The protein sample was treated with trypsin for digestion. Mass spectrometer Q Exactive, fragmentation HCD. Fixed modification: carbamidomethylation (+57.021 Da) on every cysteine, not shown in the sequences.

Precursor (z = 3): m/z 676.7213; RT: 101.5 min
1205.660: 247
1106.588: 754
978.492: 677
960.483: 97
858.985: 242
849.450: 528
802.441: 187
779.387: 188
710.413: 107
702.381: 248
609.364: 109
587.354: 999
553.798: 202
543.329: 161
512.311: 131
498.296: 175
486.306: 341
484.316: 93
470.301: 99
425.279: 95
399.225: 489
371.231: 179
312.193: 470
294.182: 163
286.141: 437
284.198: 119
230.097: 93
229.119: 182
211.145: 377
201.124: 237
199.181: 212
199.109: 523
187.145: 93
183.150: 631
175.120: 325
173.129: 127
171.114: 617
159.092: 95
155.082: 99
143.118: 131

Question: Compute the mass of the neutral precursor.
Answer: Subtract 1.00728 from the m/z and multiply the result by 3: 2027.142 Da.

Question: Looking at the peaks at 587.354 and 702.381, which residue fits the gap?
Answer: Gap of 115.027 observed, consistent with residue mass 115.027 for aspartate (D).

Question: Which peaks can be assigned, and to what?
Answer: [(171.114, "a2+"), (175.120, "y1+"), (183.150, "int PI-CO"), (199.109, "b2+"), (201.124, "int LD-CO"), (211.145, "int PI"), (229.119, "int LD"), (284.198, "a3+"), (286.141, "int GLD"), (294.182, "y5++"), (312.193, "b3+"), (399.225, "int IGLD"), (425.279, "b4+"), (470.301, "int LVKE"), (486.306, "y4+"), (553.798, "y9++"), (587.354, "y5+"), (609.364, "int PIIGLD"), (702.381, "y6+"), (710.413, "b7+"), (802.441, "y14++"), (849.450, "y7+"), (858.985, "y15++"), (960.483, "y8-H2O+"), (978.492, "y8+"), (1106.588, "y9+"), (1205.660, "y10+")]

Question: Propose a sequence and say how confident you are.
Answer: TPIIGLDLVKEFDTPTLR, probability 0.99

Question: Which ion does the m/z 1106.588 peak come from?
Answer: The annotation at m/z 1106.588 is y9+, which stands for the last 9 residues (KEFDTPTLR), charge 1+.